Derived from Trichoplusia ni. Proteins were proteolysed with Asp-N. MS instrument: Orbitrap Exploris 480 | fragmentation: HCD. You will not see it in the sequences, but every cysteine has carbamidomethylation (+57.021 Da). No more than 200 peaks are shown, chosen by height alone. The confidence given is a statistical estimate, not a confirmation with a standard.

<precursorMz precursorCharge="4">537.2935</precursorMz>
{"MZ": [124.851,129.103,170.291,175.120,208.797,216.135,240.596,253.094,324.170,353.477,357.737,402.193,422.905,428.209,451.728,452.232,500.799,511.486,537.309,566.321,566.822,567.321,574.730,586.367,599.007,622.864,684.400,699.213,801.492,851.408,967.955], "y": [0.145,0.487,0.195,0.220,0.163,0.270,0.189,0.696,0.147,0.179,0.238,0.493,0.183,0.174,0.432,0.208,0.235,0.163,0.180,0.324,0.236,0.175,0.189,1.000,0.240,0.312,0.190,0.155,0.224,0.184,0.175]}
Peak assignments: 175.120 y1 +R | 586.367 y5 | 357.737 y6 2+ +K | 801.492 y7 +S | 500.799 y10 2+ +GAA | 566.321 y11 2+ +M | 622.864 y12 2+ +L | 599.007 y17 3+ | 253.094 b2 +DH | 402.193 b7 2+ | 451.728 b8 2+ +V | 324.170 a3 | 216.135 int(SK) | 452.232 b8 2+ iso1 | 566.822 y11 2+ iso1 | 567.321 y11 2+ iso2
Interpretation: DHVVSHQVLMGAASKGIIQR 99%
Mods: none
Theoretical neutral mass: 2145.1477 Da
Precursor mass error: -1.3 ppm
Intensity explained: 65%
Backbone bonds with an ion: 10 of 19
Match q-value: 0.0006
Protein: Protein hu-li tai shao isoform X1 (LOC113496708, A0A7E5VTZ6)
Neutral mass: 2145.145 Da
Cleavage: one end was not made by the enzyme